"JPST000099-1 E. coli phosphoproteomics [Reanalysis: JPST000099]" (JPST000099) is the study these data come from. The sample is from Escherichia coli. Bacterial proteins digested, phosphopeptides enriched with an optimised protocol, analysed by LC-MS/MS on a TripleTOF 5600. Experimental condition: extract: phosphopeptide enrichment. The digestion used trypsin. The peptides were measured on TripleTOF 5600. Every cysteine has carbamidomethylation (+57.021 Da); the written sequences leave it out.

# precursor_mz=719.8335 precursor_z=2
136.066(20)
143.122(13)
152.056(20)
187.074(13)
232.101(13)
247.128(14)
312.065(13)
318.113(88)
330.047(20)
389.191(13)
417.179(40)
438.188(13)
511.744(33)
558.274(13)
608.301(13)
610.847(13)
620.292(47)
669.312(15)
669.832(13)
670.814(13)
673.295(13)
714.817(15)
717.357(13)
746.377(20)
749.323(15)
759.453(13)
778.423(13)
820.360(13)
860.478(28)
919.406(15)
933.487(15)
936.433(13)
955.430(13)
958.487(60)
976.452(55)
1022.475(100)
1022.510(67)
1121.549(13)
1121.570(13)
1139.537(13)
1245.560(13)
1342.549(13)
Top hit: DAMVPM[+15.9949]GGLLCMK
Assignment confidence: very likely
Lower-ranked matches: none close
Formula: C59H103N15O18S4; Theoretical neutral mass: 1437.6488 Da; Matched intensity: 36%; Bond coverage: 4 of 12; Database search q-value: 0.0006; Source protein: Tryptophanase (tnaA, Q8XB34); Taxon: Escherichia coli
Identified fragments: 187.07 (b2+), 318.11 (b3+), 417.18 (b4+), 438.19 (y3+), 511.74 (y9++), 958.49 (y9-CH4SO+), 1022.48 (y9+), 1121.55 (y10+)